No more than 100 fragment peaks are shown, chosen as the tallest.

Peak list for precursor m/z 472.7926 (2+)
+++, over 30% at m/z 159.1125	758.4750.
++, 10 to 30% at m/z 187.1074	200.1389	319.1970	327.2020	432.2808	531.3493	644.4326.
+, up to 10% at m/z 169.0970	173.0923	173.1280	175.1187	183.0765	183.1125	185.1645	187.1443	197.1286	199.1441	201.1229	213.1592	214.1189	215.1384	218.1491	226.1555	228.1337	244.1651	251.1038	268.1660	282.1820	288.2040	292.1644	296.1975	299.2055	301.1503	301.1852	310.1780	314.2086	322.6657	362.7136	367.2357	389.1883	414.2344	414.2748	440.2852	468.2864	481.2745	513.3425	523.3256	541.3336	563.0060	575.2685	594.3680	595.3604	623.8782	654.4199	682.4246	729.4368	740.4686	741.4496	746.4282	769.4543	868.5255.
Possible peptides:
1. SVNLVLTAK | 99%
Mods: none; Monoisotopic mass: 943.5702 Da; Precursor error: +0.4 ppm; Intensity explained: 85%; Cleavages seen: 6 of 8; Protein: Protein EXORDIUM-like 2 (LOC104213159, A0A1U7V7E4); Location: 138-146; Precursor neutral mass: 943.571 Da; Order not shown by the fragments: S1-V2, A8-K9
Peak assignments:
a(2)	159.11
b(2)-H2O	169.10
internal-TA	173.09
internal-LV-CO	185.16
b(2)	187.11
internal-LT-CO	187.14
internal-LT-H2O	197.13
y(2)-H2O	200.14
y(2)-NH3	201.12
internal-LV	213.16
internal-VN	214.12
internal-LT	215.14
y(2)	218.15
internal-NL	228.13
b(3)	301.15
y(3)-H2O	301.19
y(6)-NH3^2	314.21
y(3)	319.20
internal-VNL	327.20
b(4)	414.23
y(4)-H2O	414.27
y(4)	432.28
internal-NLVL	440.29
y(5)-H2O	513.34
y(5)	531.35
y(6)	644.43
y(7)-H2O	740.47
y(7)-NH3	741.45
y(7)	758.48

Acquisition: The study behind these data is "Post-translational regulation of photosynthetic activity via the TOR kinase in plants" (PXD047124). The sample under study is from Nicotiana benthamiana. Recorded for this sample: material: leaf. Cleaved with trypsin. Instrument used: Q Exactive. Fragmentation used: HCD.